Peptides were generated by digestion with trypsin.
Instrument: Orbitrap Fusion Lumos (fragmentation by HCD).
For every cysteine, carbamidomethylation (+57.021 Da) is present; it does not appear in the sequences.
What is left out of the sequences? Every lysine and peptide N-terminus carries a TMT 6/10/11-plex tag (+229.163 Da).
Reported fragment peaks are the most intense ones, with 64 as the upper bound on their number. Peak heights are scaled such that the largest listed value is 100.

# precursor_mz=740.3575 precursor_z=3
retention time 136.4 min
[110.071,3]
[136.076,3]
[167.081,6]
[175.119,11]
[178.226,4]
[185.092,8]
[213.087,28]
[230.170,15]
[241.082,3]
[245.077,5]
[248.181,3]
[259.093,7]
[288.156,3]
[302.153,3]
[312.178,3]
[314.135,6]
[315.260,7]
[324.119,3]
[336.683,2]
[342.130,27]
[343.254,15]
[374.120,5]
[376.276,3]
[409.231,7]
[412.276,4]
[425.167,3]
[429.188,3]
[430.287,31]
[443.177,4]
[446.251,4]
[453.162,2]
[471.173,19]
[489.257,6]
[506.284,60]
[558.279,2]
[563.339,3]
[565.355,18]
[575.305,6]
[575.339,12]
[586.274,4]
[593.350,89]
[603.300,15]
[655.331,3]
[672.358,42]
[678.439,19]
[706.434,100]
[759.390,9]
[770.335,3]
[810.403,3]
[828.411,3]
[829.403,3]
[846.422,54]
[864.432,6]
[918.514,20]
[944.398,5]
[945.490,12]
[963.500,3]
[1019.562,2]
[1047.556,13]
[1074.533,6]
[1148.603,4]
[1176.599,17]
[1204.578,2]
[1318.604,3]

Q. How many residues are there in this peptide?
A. 17 amino acid residues.

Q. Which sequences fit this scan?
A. ISYIPDEEVSSPS(+79.97)PPHR
Match probability: 99%

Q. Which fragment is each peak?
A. 110.071 is immonium H, 136.076 is immonium Y, 167.081 is SP-H2O internal, 175.119 is y1, 185.092 is SP internal, 213.087 is PD internal, 230.170 is cleaved tag, 241.082 is EE-H2O internal, 245.077 is DE internal, 259.093 is EE internal, 288.156 is y5-H3PO4(2+), 312.178 is y2, 315.260 is a1, 324.119 is PDE-H2O internal, 336.683 is y6-H3PO4(2+), 342.130 is PDE internal, 343.254 is b1, 374.120 is DEE internal, 409.231 is y3, 412.276 is b2-H2O, 429.188 is y7(2+), 430.287 is b2, 471.173 is PDEE internal, 489.257 is y4-NH3, 506.284 is y4, 565.355 is a3, 575.305 is y5-H3PO4, 575.339 is b3-H2O, 593.350 is b3, 672.358 is y6-H3PO4, 678.439 is a4, 706.434 is b4, 759.390 is y7-H3PO4, 770.335 is y6, 846.422 is y8-H3PO4, 918.514 is b6, 944.398 is y8, 945.490 is y9-H3PO4, 1019.562 is a7, 1047.556 is b7, 1074.533 is y10-H3PO4, 1148.603 is a8, 1176.599 is b8, 1318.604 is y12-H3PO4

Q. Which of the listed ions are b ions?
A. b1, b2, b3, b4, b6, b7 and b8.

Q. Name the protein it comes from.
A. Insulin-like growth factor 2 mRNA-binding protein 2 (Igf2bp2, Q5SF07), residues 152 to 168.